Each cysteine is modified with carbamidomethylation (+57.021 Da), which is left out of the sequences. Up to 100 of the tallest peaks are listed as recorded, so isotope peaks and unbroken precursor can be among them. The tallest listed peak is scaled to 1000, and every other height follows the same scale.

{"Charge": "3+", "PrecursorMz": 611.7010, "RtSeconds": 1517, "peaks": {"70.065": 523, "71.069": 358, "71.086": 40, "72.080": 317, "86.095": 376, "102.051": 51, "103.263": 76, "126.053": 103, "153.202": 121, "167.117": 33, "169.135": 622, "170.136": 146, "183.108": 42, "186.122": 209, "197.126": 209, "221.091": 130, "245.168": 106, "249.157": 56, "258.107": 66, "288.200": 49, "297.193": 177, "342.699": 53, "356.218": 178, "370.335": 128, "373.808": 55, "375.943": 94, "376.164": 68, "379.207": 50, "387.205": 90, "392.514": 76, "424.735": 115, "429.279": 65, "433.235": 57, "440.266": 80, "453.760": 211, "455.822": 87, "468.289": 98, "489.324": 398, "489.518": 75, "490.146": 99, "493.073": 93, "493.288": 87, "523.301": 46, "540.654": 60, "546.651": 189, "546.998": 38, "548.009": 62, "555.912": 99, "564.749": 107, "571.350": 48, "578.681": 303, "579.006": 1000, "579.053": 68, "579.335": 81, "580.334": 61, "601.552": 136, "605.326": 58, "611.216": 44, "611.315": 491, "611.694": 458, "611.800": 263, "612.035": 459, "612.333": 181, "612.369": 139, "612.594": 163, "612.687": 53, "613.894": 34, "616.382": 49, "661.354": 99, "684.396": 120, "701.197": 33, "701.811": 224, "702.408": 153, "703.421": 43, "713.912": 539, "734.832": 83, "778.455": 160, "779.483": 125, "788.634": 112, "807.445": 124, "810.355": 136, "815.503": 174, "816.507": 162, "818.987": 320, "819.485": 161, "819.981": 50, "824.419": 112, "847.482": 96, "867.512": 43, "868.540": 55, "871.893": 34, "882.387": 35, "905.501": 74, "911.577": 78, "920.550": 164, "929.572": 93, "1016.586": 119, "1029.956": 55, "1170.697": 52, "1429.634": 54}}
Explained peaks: 429.279 -> y_4; 702.408 -> y_7 +SSV; 815.503 -> y_8 +L; 1170.697 -> y_11 +LEI; 713.912 -> y_13^2 +QQ; 818.987 -> y_15^2 +PL; 867.512 -> y_16^2 +P; 197.126 -> b_2 +VP; 905.501 -> b_8; 684.396 -> y_7-H2O; 342.699 -> y_7-H2O^2; 169.135 -> a_2; 611.694 -> precursor^3; 356.218 -> int. LEI; 70.065 -> imm P; 72.080 -> imm V; 86.095 -> imm L/I; 170.136 -> a_2 iso1; 816.507 -> y_8 iso1; 819.485 -> y_15^2 iso1; 819.981 -> y_15^2 iso2
Putative IDs:
  VPPLQQLEILSSVGKPK | 0.99
Modifications: none | Theoretical neutral mass: 1832.0771 Da | Precursor mass error: +2.2 ppm | Intensity explained: 33% | Bonds covered: 8 of 16 | Source protein: Coiled-coil domain containing 27 (CCDC27, F6TQQ2) | Location: 681-697 | Protein's organism: Equus caballus

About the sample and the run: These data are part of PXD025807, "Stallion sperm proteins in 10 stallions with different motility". Organism of origin: Equus caballus. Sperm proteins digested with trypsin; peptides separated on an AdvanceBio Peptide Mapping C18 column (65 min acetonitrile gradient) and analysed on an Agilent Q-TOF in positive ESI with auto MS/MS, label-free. Experimental condition: material: spermatozoa; method: reversed-phase UHPLC, positive ESI, Q-TOF, auto MS/MS, label-free. The protease used was trypsin. Fragmented using CID.